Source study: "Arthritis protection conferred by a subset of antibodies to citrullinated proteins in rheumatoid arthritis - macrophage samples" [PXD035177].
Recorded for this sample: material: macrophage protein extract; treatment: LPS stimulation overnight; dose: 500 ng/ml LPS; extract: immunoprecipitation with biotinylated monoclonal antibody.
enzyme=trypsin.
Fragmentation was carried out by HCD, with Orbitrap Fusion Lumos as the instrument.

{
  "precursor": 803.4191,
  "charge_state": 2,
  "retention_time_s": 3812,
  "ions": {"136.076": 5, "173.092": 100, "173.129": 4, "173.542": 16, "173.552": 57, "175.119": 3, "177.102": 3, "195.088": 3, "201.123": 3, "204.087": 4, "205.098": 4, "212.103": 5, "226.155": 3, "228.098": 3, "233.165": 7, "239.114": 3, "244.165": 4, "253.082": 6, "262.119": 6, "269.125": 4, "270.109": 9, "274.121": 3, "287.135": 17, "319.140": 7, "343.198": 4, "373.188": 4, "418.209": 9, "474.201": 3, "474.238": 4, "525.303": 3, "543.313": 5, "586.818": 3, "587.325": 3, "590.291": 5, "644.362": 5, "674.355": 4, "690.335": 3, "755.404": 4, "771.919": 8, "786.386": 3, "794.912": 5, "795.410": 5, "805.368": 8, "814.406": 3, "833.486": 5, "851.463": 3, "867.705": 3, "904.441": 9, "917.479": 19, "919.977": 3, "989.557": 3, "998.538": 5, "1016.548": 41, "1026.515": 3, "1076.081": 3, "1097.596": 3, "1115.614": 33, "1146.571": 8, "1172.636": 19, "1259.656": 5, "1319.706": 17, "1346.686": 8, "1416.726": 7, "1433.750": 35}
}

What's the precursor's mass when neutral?
(m/z − 1.00728) × 2 = 1604.824 Da.

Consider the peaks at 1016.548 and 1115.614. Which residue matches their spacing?
They sit 99.066 apart, and that matches valine (V) (residue mass 99.068).

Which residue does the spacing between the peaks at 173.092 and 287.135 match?
The residue matching the gap of 114.043 is asparagine (N), residue mass 114.043.

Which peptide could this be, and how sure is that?
KDVSLTC(cam)LVVGFNPG, firm

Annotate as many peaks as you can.
173.092,y2
1016.548,b9
1433.750,b13
1115.614,b10
917.479,b8
1172.636,b11
1319.706,b12
287.135,y3
270.109,y3-NH3
418.209,internal-VGFN
319.140,internal-GFN
1416.726,b13-NH3
262.119,internal-FN
795.410,prec-NH3²⁺ 13C
543.313,b5
794.912,prec-NH3²⁺
212.103,internal-NP
590.291,y6
644.362,b6
998.538,b9-H2O
205.098,internal-GF
343.198,b3
173.129,internal-SL-CO
474.238,internal-TC(cam)LV
269.125,y3-H2O
373.188,internal-C(cam)LV
1097.596,b10-H2O
474.201,y5-NH3
177.102,internal-GF-CO
587.325,b11²⁺ 13C
274.121,internal-C(cam)L
586.818,b11²⁺
786.386,b7-H2O
201.123,internal-SL
525.303,b5-H2O